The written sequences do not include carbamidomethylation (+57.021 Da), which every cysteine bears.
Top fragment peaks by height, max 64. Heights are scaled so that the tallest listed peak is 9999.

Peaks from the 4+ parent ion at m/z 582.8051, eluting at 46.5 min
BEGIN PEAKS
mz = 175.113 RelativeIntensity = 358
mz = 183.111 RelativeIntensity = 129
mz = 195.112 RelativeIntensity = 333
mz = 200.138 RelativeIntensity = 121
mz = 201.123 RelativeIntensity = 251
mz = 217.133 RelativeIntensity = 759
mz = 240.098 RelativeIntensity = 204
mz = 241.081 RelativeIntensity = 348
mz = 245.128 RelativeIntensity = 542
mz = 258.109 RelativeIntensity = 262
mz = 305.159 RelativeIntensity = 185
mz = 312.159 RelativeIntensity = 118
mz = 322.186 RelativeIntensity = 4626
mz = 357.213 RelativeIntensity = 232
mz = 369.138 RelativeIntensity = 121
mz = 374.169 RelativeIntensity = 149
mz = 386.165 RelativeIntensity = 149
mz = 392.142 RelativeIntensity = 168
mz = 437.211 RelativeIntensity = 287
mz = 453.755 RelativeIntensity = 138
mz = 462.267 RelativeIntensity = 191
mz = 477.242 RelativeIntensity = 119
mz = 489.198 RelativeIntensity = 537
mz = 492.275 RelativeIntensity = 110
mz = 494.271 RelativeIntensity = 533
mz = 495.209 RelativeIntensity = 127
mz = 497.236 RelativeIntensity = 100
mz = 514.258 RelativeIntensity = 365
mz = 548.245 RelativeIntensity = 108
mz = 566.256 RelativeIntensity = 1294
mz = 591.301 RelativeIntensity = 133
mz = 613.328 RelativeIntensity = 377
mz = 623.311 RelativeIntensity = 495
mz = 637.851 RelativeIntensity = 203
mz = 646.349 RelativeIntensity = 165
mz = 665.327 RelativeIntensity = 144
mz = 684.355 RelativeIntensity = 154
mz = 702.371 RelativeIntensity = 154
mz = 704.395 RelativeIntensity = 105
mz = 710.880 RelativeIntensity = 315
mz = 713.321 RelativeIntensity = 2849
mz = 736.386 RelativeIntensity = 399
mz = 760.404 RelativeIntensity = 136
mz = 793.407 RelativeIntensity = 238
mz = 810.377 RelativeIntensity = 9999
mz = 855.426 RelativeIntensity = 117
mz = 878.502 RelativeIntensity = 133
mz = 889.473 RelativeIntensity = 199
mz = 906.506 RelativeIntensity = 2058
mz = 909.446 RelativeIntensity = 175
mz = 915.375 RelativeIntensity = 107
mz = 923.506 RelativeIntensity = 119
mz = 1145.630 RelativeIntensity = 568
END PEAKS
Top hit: KLDHELGIKQEQVPFEDFR (99%)
PTMs: none
Formula: C105H162N28O32
Theoretical neutral mass: 2327.1910 Da
Bond coverage: 13 of 18
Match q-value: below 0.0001
Protein: isopentenyl-diphosphate Delta-isomerase (SMACR_04800, A0A8S9A3L4)
Protein positions: 140-158
Taxon: Sordaria macrospora
Observed mass: 2327.191 Da
Order not fixed by the main ion series: K1-D3, K9-E11, F18-R19
Annotation:
- 810.377: y6
- 322.186: y2
- 713.321: y5
- 906.506: b8
- 566.256: y4
- 217.133: int(PF-28)
- 1145.630: b10-17
- 245.128: int(PF)
- 489.198: int(PFED)
- 494.271: b4
- 623.311: b5
- 736.386: b6
- 514.258: int(KQEQ)
- 437.211: y3
- 258.109: int(QE)
- 793.407: b7
- 357.213: b3
- 240.098: int(QE-18)
- 637.851: b11-17^2
- 889.473: b8-17
- 305.159: y2-17
- 909.446: y7
- 392.142: int(FED)
- 646.349: b11^2
- 386.165: int(QEQ)
- 374.169: int(PFE)
- 453.755: b8^2
- 878.502: a8
- 477.242: b4-17
- 312.159: b5^2
- 548.245: y4-18

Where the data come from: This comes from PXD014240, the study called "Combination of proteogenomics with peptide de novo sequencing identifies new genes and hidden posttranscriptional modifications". Species sampled: Sordaria macrospora. The sample: strain: R19027 (wild type); genotype: wild type; genome: PRJNA391581; material: mycelium; time: 7 days; medium: BMM liquid medium; method: trypsin digestion, pH 8. The peptides result from digestion with trypsin.